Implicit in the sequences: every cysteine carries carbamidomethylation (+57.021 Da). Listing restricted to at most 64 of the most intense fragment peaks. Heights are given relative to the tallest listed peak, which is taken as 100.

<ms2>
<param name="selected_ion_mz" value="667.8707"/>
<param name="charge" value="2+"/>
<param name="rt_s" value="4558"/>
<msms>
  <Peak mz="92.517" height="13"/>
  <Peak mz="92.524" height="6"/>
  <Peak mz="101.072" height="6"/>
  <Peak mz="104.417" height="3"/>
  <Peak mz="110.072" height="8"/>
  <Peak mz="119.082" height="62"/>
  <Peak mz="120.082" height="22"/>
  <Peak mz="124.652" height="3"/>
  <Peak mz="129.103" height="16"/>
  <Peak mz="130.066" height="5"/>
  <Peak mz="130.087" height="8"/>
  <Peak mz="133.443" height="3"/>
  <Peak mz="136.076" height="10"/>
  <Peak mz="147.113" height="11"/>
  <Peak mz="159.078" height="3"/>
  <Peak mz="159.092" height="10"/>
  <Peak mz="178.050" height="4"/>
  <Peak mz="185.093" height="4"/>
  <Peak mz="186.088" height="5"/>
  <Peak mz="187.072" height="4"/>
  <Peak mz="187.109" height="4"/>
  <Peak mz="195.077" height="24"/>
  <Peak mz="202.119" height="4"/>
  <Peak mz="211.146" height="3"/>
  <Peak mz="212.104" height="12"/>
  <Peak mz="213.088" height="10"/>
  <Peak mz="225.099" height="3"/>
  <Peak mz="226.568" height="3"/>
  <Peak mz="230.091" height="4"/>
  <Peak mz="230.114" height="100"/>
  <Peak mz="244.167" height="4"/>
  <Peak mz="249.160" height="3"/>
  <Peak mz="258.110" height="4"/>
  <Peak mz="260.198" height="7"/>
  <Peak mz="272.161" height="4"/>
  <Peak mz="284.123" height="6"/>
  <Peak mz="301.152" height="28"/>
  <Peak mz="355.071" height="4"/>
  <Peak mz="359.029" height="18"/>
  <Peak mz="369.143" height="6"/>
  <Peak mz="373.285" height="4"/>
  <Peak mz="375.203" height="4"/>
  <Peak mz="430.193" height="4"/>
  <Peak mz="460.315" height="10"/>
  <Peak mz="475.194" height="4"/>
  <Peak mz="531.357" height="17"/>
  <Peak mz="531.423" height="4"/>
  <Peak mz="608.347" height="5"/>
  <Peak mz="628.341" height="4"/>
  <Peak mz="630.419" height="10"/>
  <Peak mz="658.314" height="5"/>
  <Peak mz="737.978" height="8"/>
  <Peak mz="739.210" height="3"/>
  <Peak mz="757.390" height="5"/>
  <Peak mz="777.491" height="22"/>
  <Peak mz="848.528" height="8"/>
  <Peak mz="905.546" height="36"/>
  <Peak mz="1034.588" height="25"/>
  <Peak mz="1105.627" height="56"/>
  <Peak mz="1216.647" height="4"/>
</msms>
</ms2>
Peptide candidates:
  TQAEGAFVASLIK (99%)
Modifications: none | Formula: C60H99N15O19 | Intensity explained: 64% | Measured neutral mass: 1333.727 Da | Specificity: one end was not made by the enzyme
Explained peaks: 230.114: b2 | 1105.627: y11 | 905.546: y9 | 301.152: b3 | 1034.588: y10 | 120.082: imm. F | 777.491: y7 | 531.357: y5 | 129.103: y1-18 | 212.104: b2-18 | 147.113: y1 | 630.419: y6 | 460.315: y4 | 213.088: b2-17 | 130.087: y1-17 | 848.528: y8 | 260.198: y2 | 101.072: imm. Q | 284.123: b3-17 | 608.347: y12-18^2 | 258.110: AEG internal | 375.203: GAFV internal | 202.119: a2 | 430.193: b4 | 187.072: EG internal | 272.161: ASL internal | 373.285: y3 | 159.078: AS internal

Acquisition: Protease used: trypsin. Note that the data were acquired on Q Exactive with HCD fragmentation.